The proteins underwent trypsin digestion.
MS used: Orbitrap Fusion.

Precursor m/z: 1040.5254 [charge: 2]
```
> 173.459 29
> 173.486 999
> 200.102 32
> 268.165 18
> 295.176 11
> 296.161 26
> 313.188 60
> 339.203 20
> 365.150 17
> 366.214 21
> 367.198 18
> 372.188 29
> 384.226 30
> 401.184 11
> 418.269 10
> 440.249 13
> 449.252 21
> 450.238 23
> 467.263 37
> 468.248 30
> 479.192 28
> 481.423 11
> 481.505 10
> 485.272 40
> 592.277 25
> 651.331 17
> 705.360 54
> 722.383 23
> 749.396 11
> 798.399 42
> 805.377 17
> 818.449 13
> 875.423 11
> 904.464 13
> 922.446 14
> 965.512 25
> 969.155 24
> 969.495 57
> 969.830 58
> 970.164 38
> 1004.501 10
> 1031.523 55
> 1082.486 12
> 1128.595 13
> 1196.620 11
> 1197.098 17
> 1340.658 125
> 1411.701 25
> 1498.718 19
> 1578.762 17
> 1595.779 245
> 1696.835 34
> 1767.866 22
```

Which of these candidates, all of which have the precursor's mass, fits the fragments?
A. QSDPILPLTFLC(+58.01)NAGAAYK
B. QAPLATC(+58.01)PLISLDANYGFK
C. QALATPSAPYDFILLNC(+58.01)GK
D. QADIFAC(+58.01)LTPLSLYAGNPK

QALATPSAPYDFILLNC(+58.01)GK, option C.

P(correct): 0.99
Ion assignments: 1595.779 = y14, 1340.658 = y11, 313.188 = b3, 1031.523 = p-H2O 2+, 705.360 = y6, 798.399 = y14 2+, 485.272 = b5, 467.263 = b5-H2O, 1696.835 = y15, 200.102 = b2, 384.226 = b4, 468.248 = b5-NH3, 479.192 = y4, 296.161 = b3-NH3, 592.277 = y5, 1411.701 = y12, 965.512 = y8, 722.383 = b8-H2O, 1767.866 = y16, 366.214 = b4-H2O, 1498.718 = y13, 367.198 = b4-NH3, 1578.762 = y14-NH3, 365.150 = y3, 818.449 = y7, 295.176 = b3-H2O, 875.423 = y16-H2O 2+